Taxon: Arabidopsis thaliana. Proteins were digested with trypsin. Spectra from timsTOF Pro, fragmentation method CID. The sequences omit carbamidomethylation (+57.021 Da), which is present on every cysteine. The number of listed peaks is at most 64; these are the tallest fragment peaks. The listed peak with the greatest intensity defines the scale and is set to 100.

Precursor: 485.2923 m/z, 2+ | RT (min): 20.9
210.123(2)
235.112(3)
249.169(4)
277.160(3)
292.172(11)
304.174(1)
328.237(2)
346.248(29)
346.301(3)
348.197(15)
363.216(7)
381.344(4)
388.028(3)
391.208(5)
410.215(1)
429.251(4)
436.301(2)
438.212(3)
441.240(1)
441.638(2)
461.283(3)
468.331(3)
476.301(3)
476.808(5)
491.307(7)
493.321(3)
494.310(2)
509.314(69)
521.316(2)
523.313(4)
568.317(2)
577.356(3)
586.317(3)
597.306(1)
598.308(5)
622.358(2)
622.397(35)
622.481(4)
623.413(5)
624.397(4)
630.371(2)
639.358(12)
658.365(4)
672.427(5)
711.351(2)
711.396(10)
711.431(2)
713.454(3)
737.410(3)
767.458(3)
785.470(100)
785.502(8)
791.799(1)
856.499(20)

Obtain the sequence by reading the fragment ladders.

With m/z 485.2923 and charge 2+, the precursor has a neutral mass of 968.570 Da.

y series | from C-terminus | start H2O + H+ (19.018):
y? 346.248: +327.230 = a gap, not read here
y? 509.314: +163.066 = Y
y? 622.397: +113.083 = L/I
y? 785.470: +163.073 = Y
y? 856.499: +71.029 = A
Mass difference, last y ion to MH+: 113.08 = L/I

b series, reading in from the N-terminus, initial value a proton (1.007):
b? 348.197: +347.190 = a gap, not read here
b? 461.283: +113.086 = L/I

Together the steps give LAYLY[327.230], with each open stretch written as its mass. I and L are not distinguished.

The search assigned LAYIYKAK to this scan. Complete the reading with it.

Gap 327.230 -> KAK (327.227)
Its calculated mass is 968.570 Da, and the precursor gives 968.570.

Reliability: 99%
Assigned peaks: 346.248 (y3), 509.314 (y4), 622.397 (y5), 785.470 (y6), 856.499 (y7), 348.197 (b3), 461.283 (b4), 328.237 (y3-H2O), 491.307 (y4-H2O), 476.301 (parent-H2O^2+), 235.112 (internal-AY), 277.160 (internal-YI), 568.317 (internal-YIYK)